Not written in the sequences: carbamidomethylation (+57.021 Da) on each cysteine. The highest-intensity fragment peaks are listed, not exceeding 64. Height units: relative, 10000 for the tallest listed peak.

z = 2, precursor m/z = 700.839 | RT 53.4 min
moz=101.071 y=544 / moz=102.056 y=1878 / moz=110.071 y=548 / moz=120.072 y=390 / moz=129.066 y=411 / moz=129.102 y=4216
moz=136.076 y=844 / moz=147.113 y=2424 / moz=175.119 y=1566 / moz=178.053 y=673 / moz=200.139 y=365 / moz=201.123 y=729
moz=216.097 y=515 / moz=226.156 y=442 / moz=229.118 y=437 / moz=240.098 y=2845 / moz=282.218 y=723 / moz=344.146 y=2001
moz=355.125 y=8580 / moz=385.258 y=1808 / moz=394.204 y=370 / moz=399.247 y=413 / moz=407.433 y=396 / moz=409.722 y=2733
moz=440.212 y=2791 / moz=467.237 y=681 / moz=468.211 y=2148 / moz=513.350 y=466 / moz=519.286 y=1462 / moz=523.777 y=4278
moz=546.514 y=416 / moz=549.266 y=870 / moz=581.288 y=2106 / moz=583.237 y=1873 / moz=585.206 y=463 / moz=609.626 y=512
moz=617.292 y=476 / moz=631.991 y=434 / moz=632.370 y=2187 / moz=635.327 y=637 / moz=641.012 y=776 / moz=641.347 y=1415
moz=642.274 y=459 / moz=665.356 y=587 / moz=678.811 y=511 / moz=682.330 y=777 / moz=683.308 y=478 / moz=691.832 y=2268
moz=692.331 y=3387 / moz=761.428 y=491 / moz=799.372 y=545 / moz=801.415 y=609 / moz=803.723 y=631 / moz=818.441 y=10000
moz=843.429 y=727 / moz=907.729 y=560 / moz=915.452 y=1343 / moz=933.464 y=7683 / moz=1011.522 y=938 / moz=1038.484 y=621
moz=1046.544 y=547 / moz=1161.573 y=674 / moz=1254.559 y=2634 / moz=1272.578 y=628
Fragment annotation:
147.113,y1 +K
519.286,y4 +RSE
632.370,y5 +L
818.441,y7 +GE
409.722,y7(2+)
933.464,y8 +D
467.237,y8(2+)
1046.544,y9 +L
523.777,y9(2+)
1161.573,y10 +D
581.288,y10(2+)
240.098,b2 +[-17.0265]-QQ
355.125,b3 +D
468.211,b4 +L
583.237,b5 +D
1038.484,b9
1254.559,b11 +SE
129.102,y1-H2O
801.415,y7-NH3
915.452,y8-H2O
440.212,a4
691.832,precursor-H2O(2+)
692.331,precursor-NH3(2+)
201.123,internal DL-CO
229.118,internal DL
344.146,internal DLD
101.071,Q immonium
102.056,E immonium
Possible peptides:
1) [-17.0265]-QQDLDGELRSEK, very strong
Mods: cyclisation to pyroglutamate on the N-terminus
Elemental formula: C57H93N17O24
Backbone bonds with an ion: 8 of 11

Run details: In terms of species, the sample is from Homo sapiens. The study maps the protein interaction partners of MAGED2 in HEK293T cells using three different strategies. One strategy compares immunoprecipitations of wild-type MAGED2 and the R446C variant against control immunoprecipitations in triplicate. The sample: strain: HEK293T; material: cells. Digestion of the proteins employed trypsin. The fragmentation method was HCD.